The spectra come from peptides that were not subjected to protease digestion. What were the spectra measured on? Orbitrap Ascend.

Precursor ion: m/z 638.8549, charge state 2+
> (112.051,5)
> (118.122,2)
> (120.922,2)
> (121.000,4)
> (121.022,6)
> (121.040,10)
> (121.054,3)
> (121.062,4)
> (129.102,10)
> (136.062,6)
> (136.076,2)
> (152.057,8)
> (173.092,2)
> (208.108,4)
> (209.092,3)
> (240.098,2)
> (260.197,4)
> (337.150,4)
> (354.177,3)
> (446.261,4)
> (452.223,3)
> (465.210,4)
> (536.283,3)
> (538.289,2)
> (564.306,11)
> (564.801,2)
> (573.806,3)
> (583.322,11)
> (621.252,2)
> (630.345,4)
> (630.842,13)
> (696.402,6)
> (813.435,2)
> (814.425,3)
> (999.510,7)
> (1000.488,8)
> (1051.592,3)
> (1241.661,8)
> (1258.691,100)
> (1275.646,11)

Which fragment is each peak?
y2 +KL = 260.20 | y4 +GE = 446.26 | y5 +H = 583.32 | y6 +I = 696.40 | y9 +QQV = 1051.59 | b3 +QPQ = 354.18 | b2-H2O = 208.11 | b2-NH3 = 209.09 | b3-NH3 = 337.15 | b4-NH3 = 465.21 | b7-H2O = 813.44 | b7-NH3 = 814.43 | b9-H2O = 999.51 | b9-NH3 = 1000.49 | b10-H2O++ = 564.31 | b10-NH3++ = 564.80 | parent-NH3++ = 630.35 | int(HGEK) = 452.22

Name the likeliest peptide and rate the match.
* QPQQVIHGEKL (0.99)

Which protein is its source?
Integrin alpha-3 (ITGA3, P26006), residues 412 to 422.